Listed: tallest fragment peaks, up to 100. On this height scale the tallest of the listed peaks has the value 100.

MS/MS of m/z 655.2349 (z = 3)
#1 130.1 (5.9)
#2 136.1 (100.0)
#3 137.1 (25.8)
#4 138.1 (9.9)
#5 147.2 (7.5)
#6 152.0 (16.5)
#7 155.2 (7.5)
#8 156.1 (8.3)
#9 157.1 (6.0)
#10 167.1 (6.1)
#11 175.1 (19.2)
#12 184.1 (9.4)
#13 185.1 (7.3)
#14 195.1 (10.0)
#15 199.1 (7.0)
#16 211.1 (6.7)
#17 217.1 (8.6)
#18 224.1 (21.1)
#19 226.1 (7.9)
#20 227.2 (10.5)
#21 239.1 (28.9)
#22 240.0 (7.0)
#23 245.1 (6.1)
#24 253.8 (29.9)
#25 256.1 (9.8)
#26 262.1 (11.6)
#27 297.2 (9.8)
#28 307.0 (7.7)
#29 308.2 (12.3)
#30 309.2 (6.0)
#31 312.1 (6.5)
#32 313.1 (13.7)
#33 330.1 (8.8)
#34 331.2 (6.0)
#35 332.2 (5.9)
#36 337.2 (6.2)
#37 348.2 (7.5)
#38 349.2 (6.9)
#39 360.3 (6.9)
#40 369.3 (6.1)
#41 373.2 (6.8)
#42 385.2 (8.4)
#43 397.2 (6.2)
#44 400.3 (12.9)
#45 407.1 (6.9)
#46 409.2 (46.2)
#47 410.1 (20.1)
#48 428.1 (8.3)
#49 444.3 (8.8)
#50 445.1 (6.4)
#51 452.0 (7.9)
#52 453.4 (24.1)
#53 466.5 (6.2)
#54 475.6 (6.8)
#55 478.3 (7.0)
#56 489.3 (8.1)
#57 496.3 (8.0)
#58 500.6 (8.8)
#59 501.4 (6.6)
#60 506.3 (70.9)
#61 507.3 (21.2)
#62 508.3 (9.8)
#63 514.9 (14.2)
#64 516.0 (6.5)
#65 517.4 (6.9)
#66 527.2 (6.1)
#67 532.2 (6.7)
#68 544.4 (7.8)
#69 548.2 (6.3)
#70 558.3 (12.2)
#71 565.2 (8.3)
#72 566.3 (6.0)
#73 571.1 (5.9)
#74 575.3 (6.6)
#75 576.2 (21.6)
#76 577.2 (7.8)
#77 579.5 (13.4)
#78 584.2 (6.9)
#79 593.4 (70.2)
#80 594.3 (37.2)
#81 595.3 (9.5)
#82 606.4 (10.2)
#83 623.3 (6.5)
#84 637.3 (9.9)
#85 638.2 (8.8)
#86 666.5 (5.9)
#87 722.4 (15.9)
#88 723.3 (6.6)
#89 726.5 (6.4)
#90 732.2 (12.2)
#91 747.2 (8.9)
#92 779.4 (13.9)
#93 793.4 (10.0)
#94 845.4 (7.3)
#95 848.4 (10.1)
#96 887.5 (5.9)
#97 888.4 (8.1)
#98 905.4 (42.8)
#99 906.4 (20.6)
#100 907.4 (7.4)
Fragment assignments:
m/z 506.3: y4+
m/z 593.4: y5+
m/z 409.2: y3+
m/z 905.4: y9-H3PO4+
m/z 253.8: y4++
m/z 239.1: b2+
m/z 453.4: y9-H3PO4++
m/z 576.2: b5-H2O+ or y5-NH3+
m/z 507.3: y4+ iso1
m/z 906.4: y9-H3PO4+ iso1
m/z 175.1: y1+
m/z 722.4: y6+
m/z 779.4: y7+
m/z 308.2: b3-H3PO4+
m/z 262.1: y2+
m/z 848.4: y8-H3PO4+
m/z 297.2: y5++
m/z 489.3: y4-NH3+
m/z 496.3: b5-H3PO4+
m/z 544.4: b10-H3PO4++
m/z 575.3: y5-H2O+
m/z 723.3: y6+ iso1
Best hit: THS(ph)TSS(ph)SIGS(ph)GESPFSR
Match confidence: 0.25
Competing matches: THSTS(ph)S(ph)SIGS(ph)GESPFSR (prob. 0.10); THS(ph)TS(ph)SSIGS(ph)GESPFSR (prob. 0.10); THS(ph)TSS(ph)S(ph)IGSGESPFSR (prob. 0.05)
Localization is not certain.

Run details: The sample originates from Mus musculus. The peptides were measured on Orbitrap Fusion Lumos. Fragment m/z values are accurate only to about 0.5.